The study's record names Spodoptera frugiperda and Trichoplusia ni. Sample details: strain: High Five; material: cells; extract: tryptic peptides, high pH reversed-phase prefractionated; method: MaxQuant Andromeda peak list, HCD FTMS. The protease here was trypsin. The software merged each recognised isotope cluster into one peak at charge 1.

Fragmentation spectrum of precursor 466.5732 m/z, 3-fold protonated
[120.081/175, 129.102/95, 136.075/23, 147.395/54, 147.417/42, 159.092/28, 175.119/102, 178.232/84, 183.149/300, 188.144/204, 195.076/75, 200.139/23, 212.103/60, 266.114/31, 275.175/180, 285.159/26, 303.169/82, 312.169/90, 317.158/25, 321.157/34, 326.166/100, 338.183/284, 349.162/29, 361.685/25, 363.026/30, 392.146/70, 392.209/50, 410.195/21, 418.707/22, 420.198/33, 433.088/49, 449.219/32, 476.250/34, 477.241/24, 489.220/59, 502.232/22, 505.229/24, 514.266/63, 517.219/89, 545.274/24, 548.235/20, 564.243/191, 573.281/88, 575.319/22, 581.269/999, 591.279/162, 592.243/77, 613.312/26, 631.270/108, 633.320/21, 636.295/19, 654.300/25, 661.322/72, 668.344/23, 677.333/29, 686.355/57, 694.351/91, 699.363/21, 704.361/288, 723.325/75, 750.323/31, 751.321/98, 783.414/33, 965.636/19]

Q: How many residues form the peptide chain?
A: The peptide is 11 residues long.

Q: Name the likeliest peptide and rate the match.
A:
* AKFEDLINEYR | 99%

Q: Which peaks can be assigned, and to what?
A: imm(F) (120.081); imm(Y) (136.075); y1 (175.119); b2 (200.139); y2-NH3 (321.157); y2 (338.183); int. FED (392.146); y3-H2O (449.219); b4 (476.250); int. FEDL (505.229); y4-NH3 (564.243); y4 (581.269); b5 (591.279); y5-NH3 (677.333); b6-H2O (686.355); y5 (694.351); b6 (704.361)

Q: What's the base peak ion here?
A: m/z 581.269 is assigned as y4, that is, the last 4 residues (NEYR), charge 1+.

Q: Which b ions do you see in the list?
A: b2, b4, b5 and b6.

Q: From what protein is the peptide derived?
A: 5-demethoxyubiquinone hydroxylase, mitochondrial (LOC113502156, A0A7E5WG20, Trichoplusia ni), residues 77 to 87.